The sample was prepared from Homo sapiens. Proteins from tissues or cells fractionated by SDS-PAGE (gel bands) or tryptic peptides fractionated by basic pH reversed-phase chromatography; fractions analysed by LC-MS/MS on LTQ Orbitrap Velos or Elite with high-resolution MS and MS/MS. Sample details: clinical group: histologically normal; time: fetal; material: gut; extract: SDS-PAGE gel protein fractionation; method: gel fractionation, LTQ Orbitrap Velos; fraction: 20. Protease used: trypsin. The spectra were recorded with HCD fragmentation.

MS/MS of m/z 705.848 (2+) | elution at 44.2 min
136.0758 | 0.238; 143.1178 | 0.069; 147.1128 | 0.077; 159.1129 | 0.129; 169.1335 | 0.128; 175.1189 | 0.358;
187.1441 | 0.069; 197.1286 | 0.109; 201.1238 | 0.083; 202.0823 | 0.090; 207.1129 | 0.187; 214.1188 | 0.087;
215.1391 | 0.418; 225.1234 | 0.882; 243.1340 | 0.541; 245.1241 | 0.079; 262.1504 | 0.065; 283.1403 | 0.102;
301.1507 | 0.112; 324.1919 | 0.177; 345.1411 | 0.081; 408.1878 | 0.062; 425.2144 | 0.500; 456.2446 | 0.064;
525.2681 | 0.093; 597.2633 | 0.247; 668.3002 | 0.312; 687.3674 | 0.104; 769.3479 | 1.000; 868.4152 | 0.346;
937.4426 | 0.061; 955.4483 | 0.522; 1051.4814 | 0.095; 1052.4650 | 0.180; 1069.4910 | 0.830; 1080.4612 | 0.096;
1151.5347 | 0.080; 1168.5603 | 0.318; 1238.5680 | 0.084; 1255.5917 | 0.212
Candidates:
- [Acetyl]-LSVNSVTAGDYSR	0.99
Formula: C59H95N17O23
Calculated mass: 1409.6787 Da
Share of listed intensity explained: 90%
Measured neutral mass: 1409.681 Da
Ions assigned:
136.0758 | 0.238 <immonium Y>; 143.1178 | 0.069 <?>; 147.1128 | 0.077 <?>; 159.1129 | 0.129 <?>; 169.1335 | 0.128 <?>; 175.1189 | 0.358 <y_1>;
187.1441 | 0.069 <?>; 197.1286 | 0.109 <?>; 201.1238 | 0.083 <internal-VT>; 202.0823 | 0.090 <internal-NS>; 207.1129 | 0.187 <?>; 214.1188 | 0.087 <internal-VN>;
215.1391 | 0.418 <a_2>; 225.1234 | 0.882 <b_2-H2O>; 243.1340 | 0.541 <b_2>; 245.1241 | 0.079 <y_2-NH3>; 262.1504 | 0.065 <y_2>; 283.1403 | 0.102 <internal-SVN-H2O>;
301.1507 | 0.112 <internal-SVN>; 324.1919 | 0.177 <b_3-H2O>; 345.1411 | 0.081 <internal-TAGD>; 408.1878 | 0.062 <y_3-NH3>; 425.2144 | 0.500 <y_3>; 456.2446 | 0.064 <b_4>;
525.2681 | 0.093 <b_5-H2O>; 597.2633 | 0.247 <y_5>; 668.3002 | 0.312 <y_6>; 687.3674 | 0.104 <?>; 769.3479 | 1.000 <y_7>; 868.4152 | 0.346 <y_8>;
937.4426 | 0.061 <y_9-H2O>; 955.4483 | 0.522 <y_9>; 1051.4814 | 0.095 <y_10-H2O>; 1052.4650 | 0.180 <y_10-NH3>; 1069.4910 | 0.830 <y_10>; 1080.4612 | 0.096 <?>;
1151.5347 | 0.080 <y_11-NH3>; 1168.5603 | 0.318 <y_11>; 1238.5680 | 0.084 <y_12-NH3>; 1255.5917 | 0.212 <y_12>